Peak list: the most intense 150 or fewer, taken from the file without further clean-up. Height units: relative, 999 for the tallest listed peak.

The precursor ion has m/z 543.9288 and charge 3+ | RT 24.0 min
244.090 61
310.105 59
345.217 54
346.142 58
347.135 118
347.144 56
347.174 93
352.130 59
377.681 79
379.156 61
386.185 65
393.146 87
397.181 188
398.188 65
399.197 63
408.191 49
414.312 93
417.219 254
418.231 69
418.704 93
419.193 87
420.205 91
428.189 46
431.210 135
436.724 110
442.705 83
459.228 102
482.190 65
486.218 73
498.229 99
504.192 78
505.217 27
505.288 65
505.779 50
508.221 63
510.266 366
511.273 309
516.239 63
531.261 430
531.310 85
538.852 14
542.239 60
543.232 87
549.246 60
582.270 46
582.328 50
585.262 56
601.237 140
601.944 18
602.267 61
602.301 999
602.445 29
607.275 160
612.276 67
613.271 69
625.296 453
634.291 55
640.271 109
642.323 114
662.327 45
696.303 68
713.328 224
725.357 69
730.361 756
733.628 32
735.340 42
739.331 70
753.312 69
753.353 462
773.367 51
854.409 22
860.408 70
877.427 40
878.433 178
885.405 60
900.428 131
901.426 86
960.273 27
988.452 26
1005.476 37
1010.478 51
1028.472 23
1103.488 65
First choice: HTSAIDQFQANGANR
ID confidence: firm, 99%
Error: -0.6 ppm
Matched intensity: 55%
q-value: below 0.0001
Protein: Starch-binding associating with outer membrane (SAMN05444388_103165, A0A1M5KPU8)
Measured neutral mass: 1628.765 Da
Stretches of unproven order: H1-A4, G12-R15
Peaks accounted for: 244.090 DQ internal, 347.174 FQA internal, 397.181 b4, 398.188 b4 M+1, 417.219 y4, 510.266 b5, 531.261 y5, 585.262 y6-NH3, 602.301 y6, 607.275 b11++, 625.296 b6, 713.328 y7-NH3, 725.357 a7, 730.361 y7, 735.340 b7-H2O, 753.353 b7, 860.408 y8-NH3, 877.427 y8, 900.428 b8, 901.426 b8 M+1, 988.452 y9-NH3, 1005.476 y9, 1010.478 b9-H2O, 1028.472 b9, 1103.488 y10-NH3

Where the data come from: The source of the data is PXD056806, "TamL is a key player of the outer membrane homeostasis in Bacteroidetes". The specimen is from Flavobacterium johnsoniae. Conditions of this sample: medium: CYE medium. The sample was digested using trypsin. Analysis was carried out on timsTOF Pro.